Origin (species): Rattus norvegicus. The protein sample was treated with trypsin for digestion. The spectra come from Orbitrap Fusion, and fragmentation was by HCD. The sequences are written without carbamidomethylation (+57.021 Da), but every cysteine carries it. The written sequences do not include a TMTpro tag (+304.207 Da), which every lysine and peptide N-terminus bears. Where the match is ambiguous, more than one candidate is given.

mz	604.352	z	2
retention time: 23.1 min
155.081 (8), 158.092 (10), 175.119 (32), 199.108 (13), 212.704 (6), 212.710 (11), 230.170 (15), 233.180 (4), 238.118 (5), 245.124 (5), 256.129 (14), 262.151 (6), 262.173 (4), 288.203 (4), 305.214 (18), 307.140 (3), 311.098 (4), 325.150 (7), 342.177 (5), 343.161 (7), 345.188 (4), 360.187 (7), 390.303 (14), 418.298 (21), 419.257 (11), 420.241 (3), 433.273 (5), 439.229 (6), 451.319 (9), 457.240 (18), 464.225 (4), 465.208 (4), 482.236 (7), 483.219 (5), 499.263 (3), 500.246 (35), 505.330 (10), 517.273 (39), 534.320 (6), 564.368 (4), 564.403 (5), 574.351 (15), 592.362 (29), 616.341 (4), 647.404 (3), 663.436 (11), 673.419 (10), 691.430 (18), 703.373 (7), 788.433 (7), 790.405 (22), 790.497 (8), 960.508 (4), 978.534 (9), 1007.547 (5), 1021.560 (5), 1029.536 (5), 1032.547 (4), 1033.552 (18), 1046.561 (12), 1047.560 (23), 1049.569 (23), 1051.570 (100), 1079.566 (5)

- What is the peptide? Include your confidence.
  ISSVPGTSR (confidence 99%)

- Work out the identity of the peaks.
    175.119 y1
  262.151 y2
  517.273 y5
  616.341 y6
  703.373 y7
  790.405 y8
  418.298 b1
  505.330 b2
  592.362 b3
  691.430 b4
  158.092 y1-NH3
  245.124 y2-NH3
  345.188 y3-H2O
  499.263 y5-H2O
  500.246 y5-NH3
  574.351 b3-H2O
  673.419 b4-H2O
  390.303 a1
  564.368 a3
  663.436 a4
  238.118 PGT-H2O internal
  256.129 PGT internal
  343.161 PGTS internal
  305.214 whole tag